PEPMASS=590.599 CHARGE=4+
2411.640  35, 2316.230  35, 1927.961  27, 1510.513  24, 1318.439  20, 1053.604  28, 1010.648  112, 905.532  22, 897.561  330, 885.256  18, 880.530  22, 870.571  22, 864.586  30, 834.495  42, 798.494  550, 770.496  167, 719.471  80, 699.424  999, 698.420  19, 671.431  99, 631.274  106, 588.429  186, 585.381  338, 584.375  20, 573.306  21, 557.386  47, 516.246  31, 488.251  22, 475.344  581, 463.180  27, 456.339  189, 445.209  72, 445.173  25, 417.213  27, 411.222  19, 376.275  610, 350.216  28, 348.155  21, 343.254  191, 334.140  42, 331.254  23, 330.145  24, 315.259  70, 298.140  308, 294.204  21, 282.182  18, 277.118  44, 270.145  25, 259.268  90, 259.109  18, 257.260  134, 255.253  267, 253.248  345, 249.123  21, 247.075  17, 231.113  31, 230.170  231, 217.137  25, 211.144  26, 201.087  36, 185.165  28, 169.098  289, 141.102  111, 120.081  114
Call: [TMT6plex]-ILENVVLPAEFADMLVK[TMT6plex] 0.99
Modifications: a TMT 6/10/11-plex tag on the N-terminus and a TMT 6/10/11-plex tag on K17; Molecular formula: C104[13C]8H185N21[15N]2O29S; Theoretical neutral mass: 2358.3638 Da; Share of listed intensity explained: 82%; Bonds covered: 13 of 16; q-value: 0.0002; Order taken from the database: P8-F11
Peak assignments: 376.275 [y1 +K[TMT6plex]]; 475.344 [y2 +V]; 588.429 [y3 +L]; 719.471 [y4 +M]; 834.495 [y5 +D]; 905.532 [y6 +A]; 343.254 [b1 +[TMT6plex]-I]; 456.339 [b2 +L]; 585.381 [b3 +E]; 699.424 [b4 +N]; 798.494 [b5 +V]; 897.561 [b6 +V]; 1010.648 [b7 +L]; 880.530 [b6-NH3]; 315.259 [a1]; 557.386 [a3]; 671.431 [a4]; 770.496 [a5]; 141.102 [int. PA-CO]; 169.098 [int. PA]; 201.087 [int. AE]; 211.144 [int. LP]; 247.075 [int. DM]; 249.123 [int. EF-CO]; 259.109 [int. EF-H2O]; 277.118 [int. EF]; 282.182 [int. LPA]; 298.140 [int. PAE]; 330.145 [int. AEF-H2O]; 334.140 [int. FAD]; 348.155 [int. AEF]; 411.222 [int. LPAE]; 445.209 [int. PAEF]; 463.180 [int. EFAD]; 516.246 [int. PAEFA]; 631.274 [int. PAEFAD]; 120.081 [immonium F]; 230.170 [whole tag]

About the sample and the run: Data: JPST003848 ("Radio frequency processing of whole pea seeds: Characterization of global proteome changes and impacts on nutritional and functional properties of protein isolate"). Material from Lathyrus oleraceus subsp. oleraceus was analysed. Sample details: material: seed protein isolate. Enzymatic digestion was performed using trypsin. The mass spectrometer used for acquisition was Q Exactive.